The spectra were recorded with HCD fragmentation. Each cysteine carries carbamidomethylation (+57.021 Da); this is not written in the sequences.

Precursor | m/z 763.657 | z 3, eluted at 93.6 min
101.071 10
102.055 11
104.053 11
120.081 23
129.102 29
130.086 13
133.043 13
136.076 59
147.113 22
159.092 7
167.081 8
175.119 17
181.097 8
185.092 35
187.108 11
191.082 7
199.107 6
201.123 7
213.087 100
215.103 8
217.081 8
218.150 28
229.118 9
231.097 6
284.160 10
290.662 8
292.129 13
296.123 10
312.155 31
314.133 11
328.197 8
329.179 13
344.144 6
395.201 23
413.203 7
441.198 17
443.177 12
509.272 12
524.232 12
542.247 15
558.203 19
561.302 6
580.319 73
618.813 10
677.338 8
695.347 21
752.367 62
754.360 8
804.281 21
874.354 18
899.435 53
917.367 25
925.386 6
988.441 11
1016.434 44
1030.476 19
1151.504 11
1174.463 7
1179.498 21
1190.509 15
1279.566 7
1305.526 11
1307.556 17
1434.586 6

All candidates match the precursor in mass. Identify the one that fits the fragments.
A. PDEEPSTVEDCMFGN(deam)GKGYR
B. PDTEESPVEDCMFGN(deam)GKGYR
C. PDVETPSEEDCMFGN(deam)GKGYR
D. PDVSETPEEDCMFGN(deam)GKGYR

Best fit: C
Matching b and y ions: 12 for A, 14 for B, 16 for C and 13 for D.

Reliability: confident, 99%
Interpreted peaks:
175.119 → y1
395.201 → y3
580.319 → y5
290.662 → y5(2+)
695.347 → y6
752.367 → y7
899.435 → y8
1030.476 → y9
1190.509 → y10
1305.526 → y11
1434.586 → y12
874.354 → y15(2+)
213.087 → b2
312.155 → b3
441.198 → b4
542.247 → b5
524.232 → b5-H2O
185.092 → a2
284.160 → a3
413.203 → a4
181.097 → int(TP-H2O)
187.108 → int(DV-CO)
199.107 → int(TP)
201.123 → int(VE-CO)
215.103 → int(DV)
217.081 → int(SE)
229.118 → int(VE)
231.097 → int(ET)
296.123 → int(PSE-H2O)
314.133 → int(PSE)
344.144 → int(DVE)
443.177 → int(PSEE)
558.203 → int(PSEED)
102.055 → immonium E
104.053 → immonium M
120.081 → immonium F
133.043 → immonium C(cam)
136.076 → immonium Y